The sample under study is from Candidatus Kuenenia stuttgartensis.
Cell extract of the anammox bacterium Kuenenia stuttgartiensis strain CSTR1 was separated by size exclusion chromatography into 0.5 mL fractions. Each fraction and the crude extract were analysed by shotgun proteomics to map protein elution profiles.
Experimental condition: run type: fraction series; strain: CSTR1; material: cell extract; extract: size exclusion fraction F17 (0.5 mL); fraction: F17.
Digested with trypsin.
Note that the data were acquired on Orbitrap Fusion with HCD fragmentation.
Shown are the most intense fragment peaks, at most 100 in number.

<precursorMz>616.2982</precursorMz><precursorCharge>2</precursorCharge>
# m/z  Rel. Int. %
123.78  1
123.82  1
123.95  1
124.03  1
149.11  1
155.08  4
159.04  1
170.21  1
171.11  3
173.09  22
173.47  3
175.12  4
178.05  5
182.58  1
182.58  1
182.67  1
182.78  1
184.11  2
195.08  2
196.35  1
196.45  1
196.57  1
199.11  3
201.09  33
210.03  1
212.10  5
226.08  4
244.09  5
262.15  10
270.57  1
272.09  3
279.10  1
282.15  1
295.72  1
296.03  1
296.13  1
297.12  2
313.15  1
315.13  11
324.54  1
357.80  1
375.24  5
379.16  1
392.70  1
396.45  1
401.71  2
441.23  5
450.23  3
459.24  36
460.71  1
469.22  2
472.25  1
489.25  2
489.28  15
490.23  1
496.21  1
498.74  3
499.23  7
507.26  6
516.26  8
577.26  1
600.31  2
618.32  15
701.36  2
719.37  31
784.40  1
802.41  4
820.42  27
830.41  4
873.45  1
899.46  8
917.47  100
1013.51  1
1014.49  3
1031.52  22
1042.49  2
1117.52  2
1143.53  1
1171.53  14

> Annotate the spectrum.
171.11 = int(PT-CO); 173.09 = a(2); 175.12 = y(1); 184.11 = int(NP-CO); 199.11 = int(PT); 201.09 = b(2); 212.10 = int(NP); 226.08 = int(EN-H2O); 244.09 = int(EN); 262.15 = y(2); 297.12 = b(3)-H2O; 313.15 = int(NPT); 315.13 = b(3); 375.24 = y(3); 401.71 = y(7)-H2O++; 450.23 = y(8)-H2O++; 459.24 = y(8)++; 472.25 = y(4)-NH3; 489.28 = y(4); 496.21 = b(5)-NH3; 507.26 = y(9)-H2O++; 516.26 = y(9)++; 600.31 = y(5)-H2O; 618.32 = y(5); 701.36 = y(6)-H2O; 719.37 = y(6); 802.41 = y(7)-H2O; 820.42 = y(7); 899.46 = y(8)-H2O; 917.47 = y(8); 1013.51 = y(9)-H2O; 1014.49 = y(9)-NH3; 1031.52 = y(9); 1143.53 = y(10)-NH3

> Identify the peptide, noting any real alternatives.
AENPTTENISR - near certain, 99%

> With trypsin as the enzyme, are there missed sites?
Zero missed sites.

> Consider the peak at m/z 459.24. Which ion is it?
The peak at m/z 459.24 is assigned to y(8)++, which represents the last 8 residues (PTTENISR), charge 2+.

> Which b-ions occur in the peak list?
b2 and b3.